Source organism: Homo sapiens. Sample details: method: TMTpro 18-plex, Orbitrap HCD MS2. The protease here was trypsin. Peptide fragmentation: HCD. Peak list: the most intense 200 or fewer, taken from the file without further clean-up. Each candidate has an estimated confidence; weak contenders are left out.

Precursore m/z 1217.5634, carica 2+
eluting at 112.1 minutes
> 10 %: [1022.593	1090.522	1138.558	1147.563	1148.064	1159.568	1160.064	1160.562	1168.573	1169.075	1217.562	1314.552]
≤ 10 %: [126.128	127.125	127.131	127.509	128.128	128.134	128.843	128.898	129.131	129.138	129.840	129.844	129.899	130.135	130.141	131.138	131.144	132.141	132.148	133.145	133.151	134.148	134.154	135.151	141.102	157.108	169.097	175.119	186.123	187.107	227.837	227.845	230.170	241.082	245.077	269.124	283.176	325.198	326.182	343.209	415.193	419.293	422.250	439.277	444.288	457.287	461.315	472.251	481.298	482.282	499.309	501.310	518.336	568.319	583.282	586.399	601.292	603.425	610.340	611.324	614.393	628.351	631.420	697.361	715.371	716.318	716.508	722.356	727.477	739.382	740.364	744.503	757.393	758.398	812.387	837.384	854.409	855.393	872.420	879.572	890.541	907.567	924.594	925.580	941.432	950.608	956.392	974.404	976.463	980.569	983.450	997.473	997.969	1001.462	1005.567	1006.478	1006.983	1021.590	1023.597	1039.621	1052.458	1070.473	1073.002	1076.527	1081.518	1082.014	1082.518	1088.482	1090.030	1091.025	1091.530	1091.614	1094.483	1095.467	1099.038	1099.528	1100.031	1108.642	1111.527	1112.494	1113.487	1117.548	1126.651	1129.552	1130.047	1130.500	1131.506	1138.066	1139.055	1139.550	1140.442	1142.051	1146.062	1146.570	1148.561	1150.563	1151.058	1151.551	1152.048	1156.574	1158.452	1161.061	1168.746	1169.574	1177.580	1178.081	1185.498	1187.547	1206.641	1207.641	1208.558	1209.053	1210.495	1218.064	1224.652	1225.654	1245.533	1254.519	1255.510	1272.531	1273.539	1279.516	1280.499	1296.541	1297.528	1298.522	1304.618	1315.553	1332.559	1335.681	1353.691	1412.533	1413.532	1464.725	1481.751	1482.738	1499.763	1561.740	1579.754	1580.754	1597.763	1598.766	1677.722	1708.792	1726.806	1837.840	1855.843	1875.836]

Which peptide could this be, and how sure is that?
  [TMTpro]-RGLLYDS[Phospho]DEEDEERPAR (secure)

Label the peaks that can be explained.
126.128 reporter; 127.125 reporter; 127.131 reporter; 128.128 reporter; 128.134 reporter; 129.131 reporter; 129.138 reporter; 130.135 reporter; 130.141 reporter; 131.138 reporter; 131.144 reporter; 132.141 reporter; 132.148 reporter; 133.145 reporter; 133.151 reporter; 134.148 reporter; 134.154 reporter; 135.151 reporter; 141.102 internal PA-CO; 157.108 y1-H2O; 169.097 internal PA; 175.119 y1; 245.077 internal DE; 325.198 y3-H2O; 326.182 y3-NH3; 343.209 y3; 415.193 internal EER; 461.315 b1; 481.298 y4-H2O; 482.282 y4-NH3; 499.309 y4; 501.310 b2-NH3; 518.336 b2; 603.425 a3; 610.340 y5-H2O; 611.324 y5-NH3; 614.393 b3-NH3; 628.351 y5; 631.420 b3; 716.508 a4; 727.477 b4-NH3; 739.382 y6-H2O; 740.364 y6-NH3; 744.503 b4; 757.393 y6; 758.398 y6 iso1; 854.409 y7-H2O; 855.393 y7-NH3; 872.420 y7; 879.572 a5; 890.541 b5-NH3; 907.567 b5; 983.450 y8-H2O; 997.473 b14-H3PO4²⁺; 997.969 b14-H3PO4²⁺ iso1; 1001.462 y8; 1005.567 b6-NH3; 1022.593 b6; 1023.597 b6 iso1; 1081.518 b16-H3PO4²⁺; 1082.014 b16-H3PO4²⁺ iso1; 1082.518 b16-H3PO4²⁺ iso2; 1091.614 b7-H3PO4; 1112.494 y9-H2O; 1130.500 y9; 1131.506 y9 iso1; 1168.573 prec-H3PO4²⁺; 1169.075 prec-H3PO4²⁺ iso1; 1169.574 prec-H3PO4²⁺ iso2; 1206.641 b8-H3PO4; 1207.641 b8-H3PO4 iso1; 1208.558 prec-H2O²⁺; 1209.053 prec-H2O²⁺ iso1; 1217.562 prec²⁺; 1218.064 prec²⁺ iso1; 1245.533 y10; 1304.618 b8; 1314.552 y11-H3PO4; 1315.553 y11-H3PO4 iso1; 1335.681 b9-H3PO4; 1412.533 y11; 1413.532 y11 iso1; 1464.725 b10-H3PO4; 1579.754 b11-H3PO4; 1580.754 b11-H3PO4 iso1; 1677.722 b11; 1708.792 b12-H3PO4; 1837.840 b13-H3PO4; 1875.836 y16-H3PO4

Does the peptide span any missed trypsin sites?
1; cleavage was missed after R1.

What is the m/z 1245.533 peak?
The peak at m/z 1245.533 comes from y10, that is, the last 10 residues (DEEDEERPAR), charge 1+.

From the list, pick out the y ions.
y1, y3, y4, y5, y6, y7, y8, y9, y10 and y11.

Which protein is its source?
DNA replication licensing factor MCM2 (MCM2, P49736), residues 133 to 149.